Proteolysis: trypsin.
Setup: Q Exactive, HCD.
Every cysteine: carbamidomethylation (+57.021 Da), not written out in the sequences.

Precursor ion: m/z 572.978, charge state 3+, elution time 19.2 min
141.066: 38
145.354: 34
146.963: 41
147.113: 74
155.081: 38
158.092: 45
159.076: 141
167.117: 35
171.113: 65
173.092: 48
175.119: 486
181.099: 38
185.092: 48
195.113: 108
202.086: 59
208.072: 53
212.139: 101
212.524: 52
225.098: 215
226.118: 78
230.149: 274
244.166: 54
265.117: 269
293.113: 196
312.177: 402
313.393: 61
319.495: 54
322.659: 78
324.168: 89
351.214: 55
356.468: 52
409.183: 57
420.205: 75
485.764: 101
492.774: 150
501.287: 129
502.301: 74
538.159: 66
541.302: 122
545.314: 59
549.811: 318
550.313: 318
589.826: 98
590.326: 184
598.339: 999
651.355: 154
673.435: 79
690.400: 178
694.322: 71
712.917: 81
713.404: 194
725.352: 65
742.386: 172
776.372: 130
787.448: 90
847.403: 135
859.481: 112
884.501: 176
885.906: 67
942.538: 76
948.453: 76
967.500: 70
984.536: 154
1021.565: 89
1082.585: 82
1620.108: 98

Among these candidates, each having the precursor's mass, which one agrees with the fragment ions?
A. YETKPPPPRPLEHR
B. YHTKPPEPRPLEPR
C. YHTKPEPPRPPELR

Candidate A, YETKPPPPRPLEHR. Counting the matched b and y ions gives 8 for A, 1 for B and 1 for C.

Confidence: confident, 99%
Marked peaks: 158.092 -> y1-NH3 | 167.117 -> int. PP-CO | 175.119 -> y1 | 195.113 -> int. PP | 212.139 -> int. TK-H2O | 230.149 -> int. TK | 265.117 -> a2 | 293.113 -> b2 | 312.177 -> y2 | 351.214 -> int. PPR | 492.774 -> y8-NH3++ | 501.287 -> y8++ | 541.302 -> y9-NH3++ | 549.811 -> y9++ | 550.313 -> y9++ 13C | 589.826 -> y10-NH3++ | 598.339 -> y10++ | 651.355 -> y5 | 712.917 -> y12++ | 984.536 -> y8-NH3